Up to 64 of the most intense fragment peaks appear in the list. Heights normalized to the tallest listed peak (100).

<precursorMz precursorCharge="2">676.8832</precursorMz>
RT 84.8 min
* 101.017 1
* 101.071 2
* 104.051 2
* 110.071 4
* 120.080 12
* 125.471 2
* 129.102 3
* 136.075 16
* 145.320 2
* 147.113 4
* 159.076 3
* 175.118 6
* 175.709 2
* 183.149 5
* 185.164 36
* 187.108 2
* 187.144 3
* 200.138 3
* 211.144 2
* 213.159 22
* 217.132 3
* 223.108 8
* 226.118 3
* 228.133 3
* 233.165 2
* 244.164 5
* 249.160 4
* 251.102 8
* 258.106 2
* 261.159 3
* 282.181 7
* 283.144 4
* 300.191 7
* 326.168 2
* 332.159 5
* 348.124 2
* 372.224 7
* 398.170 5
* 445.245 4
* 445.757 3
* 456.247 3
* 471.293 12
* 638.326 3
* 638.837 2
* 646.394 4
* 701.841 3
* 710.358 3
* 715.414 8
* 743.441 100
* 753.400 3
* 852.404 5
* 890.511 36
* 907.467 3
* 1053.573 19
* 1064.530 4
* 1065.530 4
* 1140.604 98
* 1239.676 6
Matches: {"IVSYFPSASLLR": "99%"}
Elemental formula: C64H101N15O17 | Calculated mass: 1351.7500 Da | Share of listed intensity explained: 80% | Bond coverage: 7 of 11 | Protein match: Ribosomal RNA-processing protein 44 (TGME49_261050, S8GLW0) | Residues: 869-880 | Measured neutral mass: 1351.752 Da | Order not shown by the fragments: S7-L11
Ions assigned: [(120.080, "imm. F"), (136.075, "imm. Y"), (159.076, "internal SA"), (175.118, "y1"), (185.164, "a2"), (187.108, "internal VS"), (213.159, "b2"), (223.108, "internal SY-28"), (251.102, "internal SY"), (282.181, "b3-18"), (300.191, "b3"), (332.159, "internal FPS"), (372.224, "y7(2+)"), (398.170, "internal SYF"), (445.245, "b4-18"), (445.757, "y8(2+)"), (456.247, "internal PSASL"), (471.293, "y4-17"), (646.394, "y6"), (743.441, "y7"), (890.511, "y8"), (1053.573, "y9"), (1140.604, "y10"), (1239.676, "y11")]

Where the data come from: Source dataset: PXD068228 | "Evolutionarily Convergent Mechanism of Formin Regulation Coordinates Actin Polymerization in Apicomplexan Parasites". The analysed material came from Toxoplasma gondii ME49. Recorded for this sample: strain: ME49; extract: in-gel tryptic digest. The digest was prepared with trypsin. The data come from Orbitrap Eclipse.